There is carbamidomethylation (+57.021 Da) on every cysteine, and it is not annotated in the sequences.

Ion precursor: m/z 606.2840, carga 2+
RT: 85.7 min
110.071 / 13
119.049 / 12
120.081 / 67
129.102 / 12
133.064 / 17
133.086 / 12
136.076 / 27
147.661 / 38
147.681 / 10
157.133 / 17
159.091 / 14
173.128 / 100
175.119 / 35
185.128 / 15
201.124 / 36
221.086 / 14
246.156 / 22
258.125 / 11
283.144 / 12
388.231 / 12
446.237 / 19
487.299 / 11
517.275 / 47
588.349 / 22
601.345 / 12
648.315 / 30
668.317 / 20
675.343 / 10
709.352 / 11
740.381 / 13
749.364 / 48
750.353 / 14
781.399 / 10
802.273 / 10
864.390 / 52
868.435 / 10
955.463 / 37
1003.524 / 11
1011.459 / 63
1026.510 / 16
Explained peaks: 175.119 y1, 246.156 y2, 446.237 y4, 517.275 y5, 648.315 y6, 749.364 y7, 864.390 y8, 1011.459 y9, 201.124 b2, 173.128 a2, 120.081 immonium F
Shortlist:
* SLFDTMAAEAR: fairly confident
Modified residues: none | Formula: C51H82N14O18S | Mass error: -9.7 ppm | Explained intensity: 54% | Backbone bonds with an ion: 8 of 10 | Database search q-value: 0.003 | Species: Mycobacterium tuberculosis | Residues the ladder does not order: S1-L2, A8-E9

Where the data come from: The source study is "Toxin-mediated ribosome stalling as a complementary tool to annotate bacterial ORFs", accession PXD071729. Taxonomy: Mycobacterium tuberculosis H37Rv. Digestion of the proteins employed trypsin. Instrument: Orbitrap Eclipse.